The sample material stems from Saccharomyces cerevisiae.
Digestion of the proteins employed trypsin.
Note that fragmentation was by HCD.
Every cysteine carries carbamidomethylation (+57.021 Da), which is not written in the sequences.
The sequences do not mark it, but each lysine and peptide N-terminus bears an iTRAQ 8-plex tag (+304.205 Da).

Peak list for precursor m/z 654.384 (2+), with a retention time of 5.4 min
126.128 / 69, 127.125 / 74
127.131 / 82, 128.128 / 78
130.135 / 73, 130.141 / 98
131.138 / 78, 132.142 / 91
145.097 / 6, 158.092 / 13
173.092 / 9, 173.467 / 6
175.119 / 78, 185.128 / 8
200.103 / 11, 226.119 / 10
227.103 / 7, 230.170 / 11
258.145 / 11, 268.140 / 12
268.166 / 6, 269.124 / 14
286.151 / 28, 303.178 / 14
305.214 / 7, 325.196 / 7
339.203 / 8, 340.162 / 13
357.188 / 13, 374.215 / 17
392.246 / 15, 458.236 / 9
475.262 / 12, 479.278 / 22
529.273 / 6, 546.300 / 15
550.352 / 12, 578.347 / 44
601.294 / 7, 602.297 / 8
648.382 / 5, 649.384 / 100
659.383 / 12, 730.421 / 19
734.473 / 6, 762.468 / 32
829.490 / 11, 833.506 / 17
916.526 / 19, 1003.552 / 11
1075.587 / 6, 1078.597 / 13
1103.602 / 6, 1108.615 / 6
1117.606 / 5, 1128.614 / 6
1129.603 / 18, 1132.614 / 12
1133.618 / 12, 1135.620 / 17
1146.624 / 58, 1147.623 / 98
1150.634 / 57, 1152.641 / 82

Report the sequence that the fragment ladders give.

The precursor ion (m/z 654.384, charge 2+) has a neutral mass of 1306.753 Da.

y series (read from the C-terminus; start 19.018, water plus a proton):
y1 175.119: +156.101 = R
y2 303.178: +128.059 = Q
y3 374.215: +71.037 = A
y4 475.262: +101.047 = T
y5 546.300: +71.038 = A
y6 659.383: +113.083 = L/I
y7 730.421: +71.038 = A
y8 829.490: +99.069 = V
y9 916.526: +87.036 = S
Remainder from the last y ion to MH+: 391.23 = S with the terminal +304.21

b ions read from the N-terminal end; the starting point is a proton (1.007):
b1 392.246: +391.239 = S with the terminal +304.21
b2 479.278: +87.032 = S
b3 578.347: +99.069 = V
b4 649.384: +71.037 = A
b5 762.468: +113.084 = L/I
b6 833.506: +71.038 = A

Sequence matched: SSVALATAQR (theoretical mass 1306.751 Da). The steps do not tell L from I, so the letters chosen there are not shown by the ladders.

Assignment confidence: 99%
Labelled peaks: 649.384 b4; 175.119 y1; 578.347 b3; 762.468 b5; 286.151 y2-NH3; 479.278 b2; 916.526 y9; 730.421 y7; 374.215 y3; 833.506 b6; 546.300 y5; 392.246 b1; 303.178 y2; 158.092 y1-NH3; 357.188 y3-NH3; 475.262 y4; 659.383 y6; 550.352 a3; 258.145 int. SVA; 829.490 y8; 458.236 y4-NH3; 305.214 whole tag; 529.273 y5-NH3; 734.473 a5